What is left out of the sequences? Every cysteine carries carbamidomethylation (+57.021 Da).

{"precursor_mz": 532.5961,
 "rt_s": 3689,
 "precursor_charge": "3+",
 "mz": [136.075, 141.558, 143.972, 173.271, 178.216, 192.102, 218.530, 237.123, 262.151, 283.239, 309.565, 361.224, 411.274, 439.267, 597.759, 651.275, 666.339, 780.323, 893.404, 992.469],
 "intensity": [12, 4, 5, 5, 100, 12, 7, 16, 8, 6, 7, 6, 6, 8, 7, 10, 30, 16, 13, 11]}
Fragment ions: 262.151 y2 | 651.275 y5 | 780.323 y6 | 893.404 y7 | 992.469 y8 | 666.339 y10^2+ | 237.123 a2 | 439.267 int(PK(gg)V) | 136.075 Y immonium
Putative peptide: YTPK(gg)VLEEMESR
Estimated probability: 0.99
Formula: C68H110N18O24S; Precursor error: +0.2 ppm; Matched intensity: 43%; Protein's organism: Homo sapiens; Residues whose order the peaks leave open: Y1-T2, P3-K4, E8-E10, S11-R12

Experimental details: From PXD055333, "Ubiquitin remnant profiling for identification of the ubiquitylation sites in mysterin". Source organism: Homo sapiens. Sample conditions: strain: HEK293T; material: cells; extract: K-ε-GG ubiquitin remnant peptide enrichment. Protease for the digest: trypsin. Fragmentation was carried out by HCD, with Orbitrap Fusion Lumos as the instrument.